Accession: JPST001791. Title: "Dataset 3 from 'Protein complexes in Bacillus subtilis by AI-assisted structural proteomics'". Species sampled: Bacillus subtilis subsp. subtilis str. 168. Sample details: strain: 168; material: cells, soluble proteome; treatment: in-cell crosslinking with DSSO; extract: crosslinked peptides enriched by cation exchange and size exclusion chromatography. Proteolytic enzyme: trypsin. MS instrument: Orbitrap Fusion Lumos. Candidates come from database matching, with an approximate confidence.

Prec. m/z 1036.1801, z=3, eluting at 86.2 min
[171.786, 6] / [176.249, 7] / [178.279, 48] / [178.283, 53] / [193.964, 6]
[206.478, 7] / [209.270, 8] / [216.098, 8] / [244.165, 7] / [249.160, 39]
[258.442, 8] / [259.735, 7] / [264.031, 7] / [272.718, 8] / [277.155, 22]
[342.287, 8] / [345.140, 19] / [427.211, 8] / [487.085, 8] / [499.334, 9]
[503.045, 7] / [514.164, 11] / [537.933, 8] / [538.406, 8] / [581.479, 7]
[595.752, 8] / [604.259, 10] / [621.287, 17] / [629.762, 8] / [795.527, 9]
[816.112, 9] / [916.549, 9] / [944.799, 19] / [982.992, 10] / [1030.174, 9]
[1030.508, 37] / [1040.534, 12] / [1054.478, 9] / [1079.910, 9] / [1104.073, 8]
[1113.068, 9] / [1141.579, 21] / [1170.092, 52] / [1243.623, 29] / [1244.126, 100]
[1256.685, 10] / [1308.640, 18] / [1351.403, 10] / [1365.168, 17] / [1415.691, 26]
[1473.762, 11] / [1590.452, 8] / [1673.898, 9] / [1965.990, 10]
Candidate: YLTNEFGGFIYETVTDEESGELIRVPK
Probability correct: 0.90
Modifications: none; Species: Bacillus subtilis; Order taken from the database: Y1-L2, N4-E5, F9-I10, Y11-D16, E17-I23, R24-V25, P26-K27
Identified fragments: 244.17 y2; 249.16 a2; 277.16 b2; 345.14 int(TNE); 499.33 y4; 604.26 b5-NH3; 621.29 b5; 982.99 y17²⁺; 1030.17 prec-H2O³⁺; 1030.51 prec-NH3³⁺; 1104.07 y19-H2O²⁺; 1113.07 y19²⁺; 1141.58 y20²⁺; 1170.09 y21²⁺; 1243.62 y22²⁺; 1256.69 y11; 1365.17 y24²⁺; 1415.69 y25²⁺